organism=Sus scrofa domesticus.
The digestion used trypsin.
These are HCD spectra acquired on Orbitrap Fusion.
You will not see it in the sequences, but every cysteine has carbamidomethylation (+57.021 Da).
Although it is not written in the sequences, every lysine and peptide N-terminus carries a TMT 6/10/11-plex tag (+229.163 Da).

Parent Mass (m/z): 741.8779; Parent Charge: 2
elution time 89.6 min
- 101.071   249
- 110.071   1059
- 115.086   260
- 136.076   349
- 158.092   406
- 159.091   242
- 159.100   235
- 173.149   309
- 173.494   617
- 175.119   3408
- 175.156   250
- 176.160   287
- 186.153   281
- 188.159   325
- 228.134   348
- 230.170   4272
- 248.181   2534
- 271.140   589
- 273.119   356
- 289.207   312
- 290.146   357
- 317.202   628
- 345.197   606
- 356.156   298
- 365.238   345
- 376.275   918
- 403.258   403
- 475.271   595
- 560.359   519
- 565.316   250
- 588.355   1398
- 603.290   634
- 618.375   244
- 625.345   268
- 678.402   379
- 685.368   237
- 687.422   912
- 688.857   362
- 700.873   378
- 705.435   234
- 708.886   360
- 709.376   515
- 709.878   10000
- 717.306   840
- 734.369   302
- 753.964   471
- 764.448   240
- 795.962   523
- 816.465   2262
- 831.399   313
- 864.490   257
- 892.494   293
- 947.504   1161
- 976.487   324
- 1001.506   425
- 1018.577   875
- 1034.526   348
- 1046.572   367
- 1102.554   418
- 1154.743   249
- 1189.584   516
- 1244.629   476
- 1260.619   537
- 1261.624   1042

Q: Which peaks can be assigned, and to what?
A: 175.119 = y(1); 290.146 = y(2); 317.202 = b(1); 475.271 = b(3); 588.355 = b(4); 687.422 = b(5); 816.465 = b(6); 947.504 = b(7); 1046.572 = b(8); 158.092 = y(1)-NH3; 273.119 = y(2)-NH3; 603.290 = y(5)-CH4SO; 831.399 = y(7)-CH4SO; 1001.506 = y(9)-CH4SO; 1102.554 = y(10)-CH4SO; 289.207 = a(1); 560.359 = a(4); 1018.577 = a(8); 709.878 = p-CH4SO++; 230.170 = tag ion

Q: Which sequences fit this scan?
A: STGIVEMVM[Oxidation]DR 0.98

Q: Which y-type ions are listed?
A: y1 and y2.

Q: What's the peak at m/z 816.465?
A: That peak, m/z 816.465, is b(6): the first 6 residues (STGIVE), charge 1+.